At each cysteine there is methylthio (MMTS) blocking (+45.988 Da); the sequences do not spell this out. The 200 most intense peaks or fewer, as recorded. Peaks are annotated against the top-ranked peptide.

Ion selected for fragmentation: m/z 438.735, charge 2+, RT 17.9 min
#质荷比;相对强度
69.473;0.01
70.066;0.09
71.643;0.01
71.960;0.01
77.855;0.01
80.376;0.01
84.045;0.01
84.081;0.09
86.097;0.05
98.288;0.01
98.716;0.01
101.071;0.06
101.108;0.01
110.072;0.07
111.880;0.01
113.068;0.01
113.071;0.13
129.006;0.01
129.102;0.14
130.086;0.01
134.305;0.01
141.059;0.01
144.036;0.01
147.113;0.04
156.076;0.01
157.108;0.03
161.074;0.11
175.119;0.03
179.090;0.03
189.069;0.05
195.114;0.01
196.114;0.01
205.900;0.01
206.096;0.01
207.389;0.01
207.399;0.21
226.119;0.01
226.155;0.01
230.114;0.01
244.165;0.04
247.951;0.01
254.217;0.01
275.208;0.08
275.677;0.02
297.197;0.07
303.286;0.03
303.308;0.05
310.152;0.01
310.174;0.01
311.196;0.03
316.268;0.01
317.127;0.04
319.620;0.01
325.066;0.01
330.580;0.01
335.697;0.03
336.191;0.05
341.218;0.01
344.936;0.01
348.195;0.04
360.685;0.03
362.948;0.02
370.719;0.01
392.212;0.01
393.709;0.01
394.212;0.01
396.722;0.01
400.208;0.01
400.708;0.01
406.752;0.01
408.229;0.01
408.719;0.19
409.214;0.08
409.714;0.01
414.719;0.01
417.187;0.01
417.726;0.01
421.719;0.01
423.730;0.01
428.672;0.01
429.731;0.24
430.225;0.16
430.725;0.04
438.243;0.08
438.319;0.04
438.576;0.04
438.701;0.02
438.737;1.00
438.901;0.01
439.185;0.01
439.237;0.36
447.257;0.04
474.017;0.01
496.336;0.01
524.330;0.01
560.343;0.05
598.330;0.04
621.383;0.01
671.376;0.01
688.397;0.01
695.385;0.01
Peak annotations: 438.737 -> parent++; 439.237 -> parent++ isotope; 429.731 -> parent-H2O++; 430.225 -> parent-NH3++; 129.102 -> y1-H2O; 161.074 -> a2; 84.081 -> immonium K-NH3; 275.208 -> y2; 101.071 -> immonium Q; 560.343 -> y5; 86.097 -> immonium L/I; 189.069 -> b2; 336.191 -> y6-NH3++; 147.113 -> y1; 317.127 -> b3; 430.725 -> parent-NH3++ isotope; 447.257 -> y4; 335.697 -> y6-H2O++; 84.045 -> immonium Q-NH3; 130.086 -> y1-NH3; 688.397 -> y6; 671.376 -> y6-NH3; 101.108 -> immonium K
Peptide matches: {"GMQLGDKK": "very high"}
Calculated mass: 875.4535 Da | Intensity explained: 59% | Bond coverage: 5 of 7 | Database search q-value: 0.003 | Neutral mass: 875.455 Da | Termini: one end was not made by the enzyme | Residues whose order the peaks leave open: G1-M2, G5-D6

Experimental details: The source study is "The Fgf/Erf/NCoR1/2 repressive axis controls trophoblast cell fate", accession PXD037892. Material from Mus musculus was analysed. The sample: strain: TSGFP trophoblast stem cell line; material: trophoblast stem cells; genotype: Tbl1x-3xFlag overexpression; treatment: PD0325901; dose: 3 µM; extract: anti-FLAG co-immunoprecipitation of nuclear extract, on-bead digest; method: Q Exactive HF. The protease used was trypsin. Fragmentation technique: HCD.